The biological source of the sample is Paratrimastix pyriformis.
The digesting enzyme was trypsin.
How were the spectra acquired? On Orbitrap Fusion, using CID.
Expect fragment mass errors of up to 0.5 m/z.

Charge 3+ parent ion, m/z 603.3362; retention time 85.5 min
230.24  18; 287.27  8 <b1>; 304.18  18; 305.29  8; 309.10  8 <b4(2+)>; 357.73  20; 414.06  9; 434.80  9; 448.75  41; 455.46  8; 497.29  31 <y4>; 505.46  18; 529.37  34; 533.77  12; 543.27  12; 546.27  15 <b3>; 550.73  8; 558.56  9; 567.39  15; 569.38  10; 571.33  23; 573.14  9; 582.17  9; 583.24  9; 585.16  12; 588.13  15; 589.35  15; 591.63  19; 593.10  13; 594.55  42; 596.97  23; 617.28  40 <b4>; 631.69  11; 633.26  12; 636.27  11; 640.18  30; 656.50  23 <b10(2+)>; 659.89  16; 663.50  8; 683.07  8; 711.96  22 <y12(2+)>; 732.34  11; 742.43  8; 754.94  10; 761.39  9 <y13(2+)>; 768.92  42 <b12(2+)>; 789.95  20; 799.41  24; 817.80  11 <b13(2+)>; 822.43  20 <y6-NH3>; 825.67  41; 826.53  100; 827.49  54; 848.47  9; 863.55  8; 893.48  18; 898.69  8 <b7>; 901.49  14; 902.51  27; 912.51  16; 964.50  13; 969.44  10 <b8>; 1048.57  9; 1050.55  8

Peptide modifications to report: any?
Yes, the following: a TMT 6/10/11-plex tag on the N-terminus and carbamidomethylation on C3.

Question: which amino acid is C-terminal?
It is arginine (R).

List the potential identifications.
[TMT6plex]-GVC[Carbamidomethyl]APLAAWRPQPR
Confidence in the match: very strong
Lower-ranked matches: none in contention